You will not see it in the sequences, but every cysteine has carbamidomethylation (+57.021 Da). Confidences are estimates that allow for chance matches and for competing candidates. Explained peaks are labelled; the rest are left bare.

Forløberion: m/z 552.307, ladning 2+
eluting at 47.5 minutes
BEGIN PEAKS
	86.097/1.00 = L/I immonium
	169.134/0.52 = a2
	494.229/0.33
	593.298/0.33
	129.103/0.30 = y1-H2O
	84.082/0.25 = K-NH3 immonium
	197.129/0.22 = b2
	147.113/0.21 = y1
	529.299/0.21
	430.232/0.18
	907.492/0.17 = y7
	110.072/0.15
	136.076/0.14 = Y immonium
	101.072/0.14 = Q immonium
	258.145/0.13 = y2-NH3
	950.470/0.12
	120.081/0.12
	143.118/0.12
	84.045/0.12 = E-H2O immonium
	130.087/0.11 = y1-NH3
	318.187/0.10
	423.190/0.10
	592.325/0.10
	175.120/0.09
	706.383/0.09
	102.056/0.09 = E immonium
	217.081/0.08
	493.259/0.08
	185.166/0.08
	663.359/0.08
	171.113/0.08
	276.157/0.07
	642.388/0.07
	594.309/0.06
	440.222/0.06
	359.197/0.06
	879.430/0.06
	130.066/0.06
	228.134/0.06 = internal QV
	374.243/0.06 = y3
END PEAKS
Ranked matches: {"PVYELQVQK": "45%"}
Precursor neutral mass: 1102.599 Da

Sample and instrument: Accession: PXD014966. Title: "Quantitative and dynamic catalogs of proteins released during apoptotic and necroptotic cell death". Species sampled: Homo sapiens. Sample conditions: time: 7 h; method: label-free. Proteins were digested with trypsin. Fragmentation: HCD.